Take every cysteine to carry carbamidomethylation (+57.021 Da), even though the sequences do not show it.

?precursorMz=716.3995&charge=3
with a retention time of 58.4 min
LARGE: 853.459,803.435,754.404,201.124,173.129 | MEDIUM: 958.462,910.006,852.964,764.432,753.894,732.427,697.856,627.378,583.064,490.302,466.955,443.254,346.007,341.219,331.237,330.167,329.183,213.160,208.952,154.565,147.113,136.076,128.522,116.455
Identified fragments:
m/z 147.113: y1 +K
m/z 331.237: y3 +LA
m/z 627.378: y6 +PAQ
m/z 764.432: y7 +H
m/z 753.894: y14^2
m/z 803.435: y15^2 +V
m/z 852.964: y16^2 +V
m/z 201.124: b2 +SL
m/z 330.167: b3 +Q[Deamidated]
m/z 443.254: b4 +L
m/z 173.129: a2
m/z 213.160: int. LV
m/z 329.183: int. TIN
ID: SLQ[Deamidated]LVVLDADTINHPAQLAK (tentative, 60%) / SLQLVVLDADTIN[Deamidated]HPAQLAK (doubtful, 20%) / SLQLVVLDADTINHPAQLAK with an M+1 precursor (doubtful, 10%)
Protein's organism: Homo sapiens

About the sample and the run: Taxonomy: Homo sapiens. Digested with trypsin. Spectra were acquired by HCD fragmentation.